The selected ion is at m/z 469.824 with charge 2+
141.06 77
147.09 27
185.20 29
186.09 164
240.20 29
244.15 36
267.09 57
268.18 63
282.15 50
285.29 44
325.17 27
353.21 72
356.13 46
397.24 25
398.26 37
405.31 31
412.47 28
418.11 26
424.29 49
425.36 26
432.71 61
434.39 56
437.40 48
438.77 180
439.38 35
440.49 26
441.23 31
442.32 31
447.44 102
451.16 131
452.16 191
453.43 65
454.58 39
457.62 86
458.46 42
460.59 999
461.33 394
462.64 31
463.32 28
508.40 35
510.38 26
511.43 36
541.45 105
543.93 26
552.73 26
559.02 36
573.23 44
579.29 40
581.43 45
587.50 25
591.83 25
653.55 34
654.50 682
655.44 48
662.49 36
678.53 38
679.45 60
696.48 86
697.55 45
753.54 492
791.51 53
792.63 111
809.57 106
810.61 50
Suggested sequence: [Carbamidomethyl]-KVIAPLIK
Confidence: 45%
Close rivals: K[Carbamidomethyl]VIAPLIK, 15%; something else, 40%
The doubt is over which residue is modified.
Precursor neutral mass: 937.633 Da
Marked peaks for the first candidate: 460.59 is parent-H2O^2, 654.50 is y6, 753.54 is y7, 186.09 is b1, 792.63 is b7, 541.45 is y5, 268.18 is b2-NH3, 679.45 is b6, 655.44 is y6 13C, 285.29 is b2, 398.26 is b3, 662.49 is b6-NH3, 147.09 is y1

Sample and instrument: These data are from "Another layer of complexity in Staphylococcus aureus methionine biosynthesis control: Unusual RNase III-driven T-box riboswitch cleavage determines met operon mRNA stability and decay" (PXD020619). The sample derives from Staphylococcus aureus subsp. aureus str. Newman. The enzyme used for digestion was trypsin. The fragments were produced by CID. Fragments were measured at unit resolution, so match them within 0.5 m/z.